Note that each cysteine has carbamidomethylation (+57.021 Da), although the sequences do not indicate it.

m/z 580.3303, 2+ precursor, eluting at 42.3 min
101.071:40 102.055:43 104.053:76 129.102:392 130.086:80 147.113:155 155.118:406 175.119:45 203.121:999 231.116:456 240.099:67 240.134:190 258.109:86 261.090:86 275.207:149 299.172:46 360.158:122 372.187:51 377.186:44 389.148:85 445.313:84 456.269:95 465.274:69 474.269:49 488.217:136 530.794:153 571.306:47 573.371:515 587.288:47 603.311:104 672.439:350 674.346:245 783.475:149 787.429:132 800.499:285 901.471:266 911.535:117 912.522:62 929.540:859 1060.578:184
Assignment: VMEQVGAGIKK (confident)
Mods: none
Calculated mass: 1158.6431 Da
Share of listed intensity explained: 79%
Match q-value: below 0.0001
Residues whose order the peaks leave open: G6-A7, G8-I9
Fragment annotation: 101.071 imm Q | 102.055 imm E | 104.053 imm M | 129.102 y1-H2O | 130.086 y1-NH3 | 147.113 y1 | 203.121 a2 | 231.116 b2 | 240.099 int EQ-H2O | 258.109 int EQ | 261.090 int ME | 275.207 y2 | 299.172 int GAGI | 360.158 b3 | 389.148 int MEQ | 445.313 y4 | 456.269 y9-H2O++ | 465.274 y9++ | 488.217 b4 | 530.794 y10++ | 573.371 y6 | 587.288 b5 | 672.439 y7 | 783.475 y8-NH3 | 800.499 y8 | 911.535 y9-H2O | 912.522 y9-NH3 | 929.540 y9 | 1060.578 y10
Probable co-eluting peptide: EKNLAEEVAR, charge 2, m/z 579.81; its peaks: 175.119 y1 | 372.187 b3 | 474.269 y4 | 603.311 y5 | 674.346 y6 | 787.429 y7 | 901.471 y8

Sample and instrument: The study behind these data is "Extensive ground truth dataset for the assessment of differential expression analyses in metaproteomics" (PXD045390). Proteins were subjected to digestion with trypsin. These are HCD spectra acquired on Orbitrap Exploris 480.